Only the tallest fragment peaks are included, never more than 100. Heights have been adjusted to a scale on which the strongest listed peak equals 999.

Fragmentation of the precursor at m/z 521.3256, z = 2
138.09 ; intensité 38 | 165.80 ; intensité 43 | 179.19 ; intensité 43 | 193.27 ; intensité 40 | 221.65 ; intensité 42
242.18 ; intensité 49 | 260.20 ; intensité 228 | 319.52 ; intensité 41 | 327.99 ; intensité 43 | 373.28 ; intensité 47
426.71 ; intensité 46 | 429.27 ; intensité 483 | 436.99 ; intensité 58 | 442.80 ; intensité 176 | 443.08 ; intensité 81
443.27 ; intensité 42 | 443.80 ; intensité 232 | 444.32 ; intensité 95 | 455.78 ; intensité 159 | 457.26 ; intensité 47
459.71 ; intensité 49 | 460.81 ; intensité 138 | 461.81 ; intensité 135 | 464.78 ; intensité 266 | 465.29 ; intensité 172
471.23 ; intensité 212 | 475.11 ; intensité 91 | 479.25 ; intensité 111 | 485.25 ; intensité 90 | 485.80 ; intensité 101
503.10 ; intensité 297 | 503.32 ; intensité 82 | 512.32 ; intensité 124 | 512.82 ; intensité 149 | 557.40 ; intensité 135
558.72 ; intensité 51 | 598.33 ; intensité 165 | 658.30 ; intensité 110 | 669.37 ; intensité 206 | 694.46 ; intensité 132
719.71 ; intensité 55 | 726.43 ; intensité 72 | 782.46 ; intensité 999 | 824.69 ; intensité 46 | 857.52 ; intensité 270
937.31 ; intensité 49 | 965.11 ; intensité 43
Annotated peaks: y2 = 260.20 | y3 = 373.28 | y4 = 444.32 | y5 = 557.40 | y6 = 694.46 | y7 = 857.52 | y7++ = 429.27 | y8++ = 485.80 | b4 = 485.25 | b5 = 598.33 | b6 = 669.37 | b7 = 782.46 | b8++ = 455.78 | y2-H2O = 242.18 | parent-H2O++ = 512.32 | parent-NH3++ = 512.82
Hits:
#1 ALYHLAIKL (almost certain)
Monoisotopic mass: 1040.6383 Da
Precursor mass error: -1.5 ppm
Matched intensity: 54%
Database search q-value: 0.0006
Protein: A-kinase anchor protein 11 (AKAP11, Q9UKA4)
Precursor neutral mass: 1040.637 Da
Stretches of unproven order: none

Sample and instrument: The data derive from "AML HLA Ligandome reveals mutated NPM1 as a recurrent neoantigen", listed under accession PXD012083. This one is from Homo sapiens. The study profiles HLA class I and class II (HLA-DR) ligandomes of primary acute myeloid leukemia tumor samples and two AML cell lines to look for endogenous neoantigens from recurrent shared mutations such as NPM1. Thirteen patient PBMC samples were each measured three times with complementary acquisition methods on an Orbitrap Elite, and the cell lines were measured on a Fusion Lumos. Protease: none. Peptide fragmentation: CID.